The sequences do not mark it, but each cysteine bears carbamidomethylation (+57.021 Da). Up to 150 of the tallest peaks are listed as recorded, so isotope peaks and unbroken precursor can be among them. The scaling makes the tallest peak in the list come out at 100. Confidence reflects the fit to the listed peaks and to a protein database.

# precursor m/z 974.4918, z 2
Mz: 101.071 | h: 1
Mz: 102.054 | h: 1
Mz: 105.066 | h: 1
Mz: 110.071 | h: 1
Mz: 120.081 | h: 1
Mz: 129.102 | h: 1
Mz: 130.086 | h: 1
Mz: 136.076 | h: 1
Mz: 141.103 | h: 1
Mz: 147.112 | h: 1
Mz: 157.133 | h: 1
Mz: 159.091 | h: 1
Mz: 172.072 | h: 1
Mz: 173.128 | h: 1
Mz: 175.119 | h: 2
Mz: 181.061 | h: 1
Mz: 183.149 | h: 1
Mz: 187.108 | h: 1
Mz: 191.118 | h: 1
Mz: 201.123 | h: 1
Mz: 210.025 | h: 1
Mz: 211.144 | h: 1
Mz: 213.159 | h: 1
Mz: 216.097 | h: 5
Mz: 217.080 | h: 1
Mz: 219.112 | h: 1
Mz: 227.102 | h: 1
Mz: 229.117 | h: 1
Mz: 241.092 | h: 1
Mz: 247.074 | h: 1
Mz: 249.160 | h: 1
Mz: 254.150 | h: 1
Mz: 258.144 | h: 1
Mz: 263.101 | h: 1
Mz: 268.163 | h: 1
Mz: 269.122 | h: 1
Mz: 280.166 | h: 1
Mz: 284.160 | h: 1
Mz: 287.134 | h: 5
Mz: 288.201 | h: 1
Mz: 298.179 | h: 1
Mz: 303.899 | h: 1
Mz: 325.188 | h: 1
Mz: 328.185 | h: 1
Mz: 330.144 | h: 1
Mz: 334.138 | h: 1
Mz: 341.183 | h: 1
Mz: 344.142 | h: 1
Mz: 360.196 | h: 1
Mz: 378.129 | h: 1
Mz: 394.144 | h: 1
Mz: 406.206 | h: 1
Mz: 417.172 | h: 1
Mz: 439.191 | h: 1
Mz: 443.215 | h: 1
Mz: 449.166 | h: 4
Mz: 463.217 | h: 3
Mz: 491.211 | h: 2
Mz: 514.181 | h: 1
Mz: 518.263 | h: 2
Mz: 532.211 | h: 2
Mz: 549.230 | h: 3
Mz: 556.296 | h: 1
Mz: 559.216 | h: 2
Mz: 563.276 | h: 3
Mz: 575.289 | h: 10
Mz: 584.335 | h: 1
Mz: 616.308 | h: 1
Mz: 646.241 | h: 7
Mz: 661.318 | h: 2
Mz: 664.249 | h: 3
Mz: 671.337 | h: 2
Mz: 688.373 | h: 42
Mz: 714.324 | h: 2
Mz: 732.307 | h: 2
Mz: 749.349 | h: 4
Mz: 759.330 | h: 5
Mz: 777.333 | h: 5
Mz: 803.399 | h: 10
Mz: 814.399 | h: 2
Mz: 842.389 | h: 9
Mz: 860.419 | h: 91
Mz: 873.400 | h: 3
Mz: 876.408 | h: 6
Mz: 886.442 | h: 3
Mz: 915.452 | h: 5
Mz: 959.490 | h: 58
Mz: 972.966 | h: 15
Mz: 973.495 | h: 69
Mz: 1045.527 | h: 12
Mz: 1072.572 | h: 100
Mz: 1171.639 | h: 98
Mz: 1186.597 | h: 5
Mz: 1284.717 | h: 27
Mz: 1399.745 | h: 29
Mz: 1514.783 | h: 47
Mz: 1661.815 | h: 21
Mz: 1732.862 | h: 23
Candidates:
- SQAFDDIVLVGDIGGTNAR [99%]
Mods: none
Calculated mass: 1946.9698 Da
Precursor mass error: -0.4 ppm
Intensity explained: 73%
Bond coverage: 15 of 18
Precursor neutral mass: 1946.969 Da
Stretches of unproven order: S1-Q2, G15-T16, N17-A18
Marked peaks:
1072.572: y11
1171.639: y12
860.419: y9
959.490: y10
1514.783: y15
688.373: y7
1399.745: y14
1284.717: y13
575.289: y6
803.399: y8
646.241: b6-18
876.408: b8
287.134: b3
759.330: b7-18
777.333: b7
216.097: b2
749.349: a7
449.166: int AFDD
664.249: b6
549.230: b5
518.263: y5
175.119: y1
491.211: int FDDI
378.129: int FDD
344.142: int DDI
120.081: imm. F
443.215: int DDIV
417.172: b4-17
334.138: int AFD
328.185: int DIV
201.123: int DI-28
360.196: y3
219.112: int AF
269.122: b3-18
213.159: int IV
229.117: int DI
263.101: int FD
191.118: int AF-28
101.071: imm. Q

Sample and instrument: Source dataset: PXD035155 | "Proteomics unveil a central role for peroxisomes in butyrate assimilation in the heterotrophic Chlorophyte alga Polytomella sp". The sample is from Polytomella sp. SAG 198.80. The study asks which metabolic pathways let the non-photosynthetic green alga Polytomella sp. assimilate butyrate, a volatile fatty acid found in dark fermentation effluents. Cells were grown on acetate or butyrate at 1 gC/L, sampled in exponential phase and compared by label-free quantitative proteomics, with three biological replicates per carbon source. Sample details: strain: SAG 198.80; material: cells; medium: HBP medium with butyrate (1 gC/L); time: exponential growth phase. Protease: trypsin. Spectrometer: Q Exactive HF.